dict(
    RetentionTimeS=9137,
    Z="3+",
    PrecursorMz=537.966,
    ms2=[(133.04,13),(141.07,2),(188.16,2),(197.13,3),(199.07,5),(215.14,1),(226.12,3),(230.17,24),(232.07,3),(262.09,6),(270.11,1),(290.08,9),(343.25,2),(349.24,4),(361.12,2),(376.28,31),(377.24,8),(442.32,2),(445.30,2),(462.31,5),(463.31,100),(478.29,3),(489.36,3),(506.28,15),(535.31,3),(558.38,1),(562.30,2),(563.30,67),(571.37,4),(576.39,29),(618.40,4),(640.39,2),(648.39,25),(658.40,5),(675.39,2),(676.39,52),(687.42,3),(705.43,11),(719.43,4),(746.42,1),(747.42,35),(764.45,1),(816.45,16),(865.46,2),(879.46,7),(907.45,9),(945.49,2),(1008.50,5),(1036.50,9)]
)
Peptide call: (+229.16)-FEGIAC(+57.02)EISK(+229.16)
ID confidence: 99%
Alternative assignments: -
Modifications: a TMT 6/10/11-plex tag on the N-terminus, carbamidomethylation on C6 and a TMT 6/10/11-plex tag on K10; Chemical formula: C66[13C]8H120N14[15N]2O21S; Intensity explained: 87%; Bonds covered: 9 of 9; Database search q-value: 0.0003; Source protein: Complement component C9 (C9, P02748); Position in protein: 534-543
Assigned peaks:
- y2, 463.31
- b3, 563.30
- b4, 676.39
- b5, 747.42
- y1, 376.28
- y3, 576.39
- a4, 648.39
- tag ion, 230.17
- b2, 506.28
- Imm-C(cam), 133.04
- y4, 705.43
- C(+57.02)E internal, 290.08
- b7, 1036.50
- b6, 907.45
- b1, 377.24
- a6, 879.46
- C(+57.02)E-CO internal, 262.09
- a7, 1008.50
- a5, 719.43
- a1, 349.24
- AC(+57.02) internal, 232.07
- y4-H2O, 687.42
- a2, 478.29
- a3, 535.31
- y5, 865.46
- y2-H2O, 445.30
- AC(+57.02)E internal, 361.12
- y3-H2O, 558.38

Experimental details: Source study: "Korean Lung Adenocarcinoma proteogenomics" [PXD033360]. The analysed material came from Homo sapiens. The sample: material: lung tissue; clinical group: never-smoker lung adenocarcinoma without EGFR or ALK alteration; extract: tryptic peptides, high-pH reversed-phase fraction, global proteome; fraction: 21. Protease: trypsin. The measurements used Q Exactive as the mass spectrometer and HCD for fragmentation.